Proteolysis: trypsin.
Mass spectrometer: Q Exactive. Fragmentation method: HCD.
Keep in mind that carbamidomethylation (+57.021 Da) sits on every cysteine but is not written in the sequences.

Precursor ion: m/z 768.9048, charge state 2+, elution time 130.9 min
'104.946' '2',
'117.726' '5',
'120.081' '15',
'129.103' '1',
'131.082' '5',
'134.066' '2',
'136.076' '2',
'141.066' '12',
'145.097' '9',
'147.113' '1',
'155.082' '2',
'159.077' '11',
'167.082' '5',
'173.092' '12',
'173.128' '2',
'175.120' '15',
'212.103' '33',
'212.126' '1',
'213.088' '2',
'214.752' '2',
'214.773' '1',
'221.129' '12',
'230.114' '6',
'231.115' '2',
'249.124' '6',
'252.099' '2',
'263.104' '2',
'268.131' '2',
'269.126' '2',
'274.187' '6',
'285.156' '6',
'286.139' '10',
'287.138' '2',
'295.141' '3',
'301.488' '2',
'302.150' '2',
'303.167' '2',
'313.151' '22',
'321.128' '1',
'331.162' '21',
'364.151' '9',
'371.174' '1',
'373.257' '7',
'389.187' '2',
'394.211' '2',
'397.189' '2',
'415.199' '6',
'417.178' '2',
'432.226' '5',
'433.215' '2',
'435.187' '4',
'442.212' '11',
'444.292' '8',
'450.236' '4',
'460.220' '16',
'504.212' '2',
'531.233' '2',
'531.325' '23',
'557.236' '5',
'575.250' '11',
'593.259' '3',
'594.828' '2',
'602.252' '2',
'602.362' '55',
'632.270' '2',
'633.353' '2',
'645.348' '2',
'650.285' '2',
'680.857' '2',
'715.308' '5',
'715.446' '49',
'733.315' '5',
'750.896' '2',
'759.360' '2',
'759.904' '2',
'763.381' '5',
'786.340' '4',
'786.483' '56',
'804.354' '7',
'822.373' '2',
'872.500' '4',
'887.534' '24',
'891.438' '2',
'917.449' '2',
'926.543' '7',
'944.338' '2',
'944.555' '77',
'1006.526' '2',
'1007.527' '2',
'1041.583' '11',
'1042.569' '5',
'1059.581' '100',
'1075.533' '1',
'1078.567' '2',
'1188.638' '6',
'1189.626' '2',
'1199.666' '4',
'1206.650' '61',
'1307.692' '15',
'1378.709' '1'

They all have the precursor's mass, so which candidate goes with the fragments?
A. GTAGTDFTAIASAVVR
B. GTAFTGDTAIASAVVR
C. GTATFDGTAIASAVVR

C (GTATFDGTAIASAVVR).

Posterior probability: 0.99
Peaks accounted for: y1 = 175.120, y2 = 274.187, y3 = 373.257, y4 = 444.292, y5 = 531.325, y6 = 602.362, y7 = 715.446, y8 = 786.483, y9 = 887.534, y10 = 944.555, y11 = 1059.581, y12 = 1206.650, y13 = 1307.692, b2 = 159.077, b3 = 230.114, b4 = 331.162, b6 = 593.259, b7 = 650.285, b9 = 822.373, y10-H2O = 926.543, y11-H2O = 1041.583, y11-NH3 = 1042.569, y12-H2O = 1188.638, y12-NH3 = 1189.626, y12-H2O(2+) = 594.828, y13-H2O(2+) = 645.348, y14-H2O(2+) = 680.857, b2-H2O = 141.066, b3-H2O = 212.103, b4-H2O = 313.151, b5-H2O = 460.220, b6-H2O = 575.250, b7-H2O = 632.270, b8-H2O = 733.315, b9-H2O = 804.354, b10-H2O = 917.449, a2 = 131.082, a4 = 303.167, precursor-H2O(2+) = 759.904, internal TA-CO = 145.097, internal TA-H2O = 155.082, internal TA = 173.092, internal TF-CO = 221.129, internal TF-H2O = 231.115, internal TF = 249.124, internal FD = 263.104, internal TFD = 364.151, internal ATFD = 435.187, imm(F) = 120.081